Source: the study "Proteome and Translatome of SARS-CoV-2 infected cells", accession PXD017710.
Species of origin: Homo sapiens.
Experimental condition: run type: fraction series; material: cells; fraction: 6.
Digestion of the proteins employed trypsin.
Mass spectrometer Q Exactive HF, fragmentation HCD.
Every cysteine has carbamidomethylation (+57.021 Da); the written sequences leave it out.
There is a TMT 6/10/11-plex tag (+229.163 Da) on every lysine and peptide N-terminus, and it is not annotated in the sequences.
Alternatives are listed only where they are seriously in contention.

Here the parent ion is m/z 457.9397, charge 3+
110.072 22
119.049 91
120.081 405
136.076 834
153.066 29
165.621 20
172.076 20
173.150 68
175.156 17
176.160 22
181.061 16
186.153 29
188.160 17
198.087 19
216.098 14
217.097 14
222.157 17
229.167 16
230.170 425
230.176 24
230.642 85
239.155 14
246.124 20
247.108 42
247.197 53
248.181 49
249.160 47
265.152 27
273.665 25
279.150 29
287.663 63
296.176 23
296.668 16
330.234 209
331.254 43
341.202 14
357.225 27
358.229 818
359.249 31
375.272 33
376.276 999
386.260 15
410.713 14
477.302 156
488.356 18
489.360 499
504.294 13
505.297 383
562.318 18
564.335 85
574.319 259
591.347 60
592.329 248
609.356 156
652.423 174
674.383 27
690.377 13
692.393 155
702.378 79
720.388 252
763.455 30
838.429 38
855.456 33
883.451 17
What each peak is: 120.081 -> imm(F) | 136.076 -> imm(Y) | 198.087 -> internal SQ-H2O | 216.098 -> internal SQ | 230.170 -> cleaved tag | 330.234 -> a(1) | 358.229 -> b(1) | 359.249 -> y(1)-NH3 | 376.276 -> y(1) | 477.302 -> a(2) | 489.360 -> y(2) | 505.297 -> b(2) | 564.335 -> a(3) | 574.319 -> b(3)-H2O | 592.329 -> b(3) | 652.423 -> y(3) | 692.393 -> a(4) | 702.378 -> b(4)-H2O | 720.388 -> b(4) | 763.455 -> y(4)-NH3 | 855.456 -> a(5) | 883.451 -> b(5)
Potential peptides:
#1 QFSQYIK (prob. 99%)
Precursor mass error: +0.6 ppm | Source protein: Large ribosomal subunit protein uL18 (RPL5, P46777) | Residues: 222-228 | Taxon: Homo sapiens | Precursor neutral mass: 1370.797 Da | Order not fixed by the main ion series: none